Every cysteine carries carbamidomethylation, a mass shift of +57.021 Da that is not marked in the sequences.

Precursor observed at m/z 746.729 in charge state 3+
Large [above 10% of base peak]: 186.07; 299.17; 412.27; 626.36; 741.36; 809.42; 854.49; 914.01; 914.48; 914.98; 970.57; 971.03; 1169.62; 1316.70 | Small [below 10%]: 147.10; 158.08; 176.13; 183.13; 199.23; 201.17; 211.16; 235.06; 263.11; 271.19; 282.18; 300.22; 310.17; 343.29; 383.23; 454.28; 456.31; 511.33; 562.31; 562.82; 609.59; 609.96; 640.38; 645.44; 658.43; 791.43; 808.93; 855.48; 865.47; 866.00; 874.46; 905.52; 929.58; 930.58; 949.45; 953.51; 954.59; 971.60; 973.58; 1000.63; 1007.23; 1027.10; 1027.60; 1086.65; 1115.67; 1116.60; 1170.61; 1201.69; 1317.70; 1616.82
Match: NALIPIGDKFSEVIDTAGSYK (prob. 99%)
PTMs: none; Share of listed intensity explained: 51%; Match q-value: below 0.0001; Taxon: Nitrosopumilus maritimus; Measured neutral mass: 2237.165 Da; Order not fixed by the main ion series: N1-A2, G7-K9, S11-E12
Assignments:
- y1, 147.10
- y2, 310.17
- y3++, 199.23
- y4, 454.28
- y5++, 263.11
- y6, 626.36
- y7, 741.36
- y8, 854.49
- y9, 953.51
- y11, 1169.62
- y12, 1316.70
- y15, 1616.82
- y15++, 808.93
- y16++, 865.47
- y17++, 914.01
- y18++, 970.57
- y19++, 1027.10
- b2, 186.07
- b3, 299.17
- b4, 412.27
- b3-NH3, 282.18
- a2, 158.08
- a3, 271.19
- y8 isotope, 855.48
- y9 isotope, 954.59
- y11 isotope, 1170.61
- y12 isotope, 1317.70

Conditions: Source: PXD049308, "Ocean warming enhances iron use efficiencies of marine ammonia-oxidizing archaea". Species: Nitrosopumilus maritimus SCM1. Sample conditions: strain: SCM1; material: whole cells; medium: trace metal clean medium with 1 mM ammonia. Digestion of the proteins employed trypsin. Tandem mass spectra were obtained on Orbitrap Fusion. MS2 resolution: low (0.5 m/z tolerance).